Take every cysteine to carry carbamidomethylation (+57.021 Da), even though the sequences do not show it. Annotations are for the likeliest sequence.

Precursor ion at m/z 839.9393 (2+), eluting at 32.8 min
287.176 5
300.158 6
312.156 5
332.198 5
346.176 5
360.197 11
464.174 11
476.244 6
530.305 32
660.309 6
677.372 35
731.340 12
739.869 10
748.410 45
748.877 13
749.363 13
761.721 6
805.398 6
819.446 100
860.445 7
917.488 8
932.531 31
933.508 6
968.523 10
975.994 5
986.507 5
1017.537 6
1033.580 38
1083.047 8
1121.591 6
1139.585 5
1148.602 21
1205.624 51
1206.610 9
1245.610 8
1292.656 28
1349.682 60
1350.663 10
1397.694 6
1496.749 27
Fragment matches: 476.244 y4 | 1121.591 y10 | 1397.694 y12 +FE
Best match: APIFEGYAQLIAEEK (confidence 60%)
Further peaks fit a co-eluting peptide: ALFGSGDTIAAFGLNAR/2 at m/z 840.94, with 332.198 b3 | 360.197 y3 | 530.305 y5 | 677.372 y6 | 748.410 y7 | 819.446 y8 | 932.531 y9 | 1033.580 y10 | 1148.602 y11 | 1205.624 y12 | 1292.656 y13 | 1349.682 y14 | 1496.749 y15

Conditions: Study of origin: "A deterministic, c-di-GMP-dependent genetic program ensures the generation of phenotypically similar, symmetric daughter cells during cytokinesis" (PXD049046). The material is from Myxococcus xanthus. Sample conditions: material: cells; treatment: biotin 100 µM and cephalexin 35 µg/ml; time: 4 h; medium: 1% CTT liquid medium; extract: streptavidin enrichment of biotinylated proteins, on-bead tryptic digest. The proteins were cleaved with trypsin. The fragmentation method was HCD, and the measurements were made on Orbitrap Exploris 480.